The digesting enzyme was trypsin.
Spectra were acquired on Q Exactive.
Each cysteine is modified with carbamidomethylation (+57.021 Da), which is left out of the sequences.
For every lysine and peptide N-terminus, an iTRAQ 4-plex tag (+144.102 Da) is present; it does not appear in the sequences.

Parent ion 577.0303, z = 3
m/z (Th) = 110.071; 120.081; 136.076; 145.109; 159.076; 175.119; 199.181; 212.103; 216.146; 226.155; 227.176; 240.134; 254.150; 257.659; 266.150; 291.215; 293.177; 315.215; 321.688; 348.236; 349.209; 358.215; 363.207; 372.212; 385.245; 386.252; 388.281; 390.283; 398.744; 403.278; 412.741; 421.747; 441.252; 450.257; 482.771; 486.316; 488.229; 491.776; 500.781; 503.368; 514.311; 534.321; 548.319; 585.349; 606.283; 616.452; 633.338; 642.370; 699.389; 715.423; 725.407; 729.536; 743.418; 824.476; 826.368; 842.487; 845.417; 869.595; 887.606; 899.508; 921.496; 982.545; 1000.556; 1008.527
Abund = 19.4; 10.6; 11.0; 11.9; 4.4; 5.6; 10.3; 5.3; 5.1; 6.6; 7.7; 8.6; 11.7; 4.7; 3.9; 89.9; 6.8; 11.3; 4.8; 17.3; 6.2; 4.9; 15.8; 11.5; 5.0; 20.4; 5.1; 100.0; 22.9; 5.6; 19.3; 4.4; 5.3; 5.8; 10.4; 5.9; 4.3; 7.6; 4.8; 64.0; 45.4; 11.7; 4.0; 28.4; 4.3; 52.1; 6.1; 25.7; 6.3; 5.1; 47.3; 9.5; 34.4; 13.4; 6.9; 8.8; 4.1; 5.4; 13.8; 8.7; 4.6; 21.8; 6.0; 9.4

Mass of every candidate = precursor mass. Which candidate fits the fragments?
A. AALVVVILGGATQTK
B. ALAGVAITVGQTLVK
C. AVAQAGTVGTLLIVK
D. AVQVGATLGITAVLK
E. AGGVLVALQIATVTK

C, that is, AVAQAGTVGTLLIVK. Compare the matched b and y ions: 2 for A, 4 for B, 16 for C, 4 for D and 2 for E.

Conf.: almost certain, 99%
Interpreted peaks:
291.215  y_1
390.283  y_2
503.368  y_3
616.452  y_4
729.536  y_5
887.606  y_7
216.146  b_1
315.215  b_2
386.252  b_3
514.311  b_4
585.349  b_5
642.370  b_6
743.418  b_7
842.487  b_8
899.508  b_9
1000.556  b_10
869.595  y_7-H2O
725.407  b_7-H2O
824.476  b_8-H2O
982.545  b_10-H2O
486.316  a_4
715.423  a_7
159.076  int. GT
199.181  int. LL-CO
227.176  int. LL
385.245  int. GTLL
145.109  cleaved tag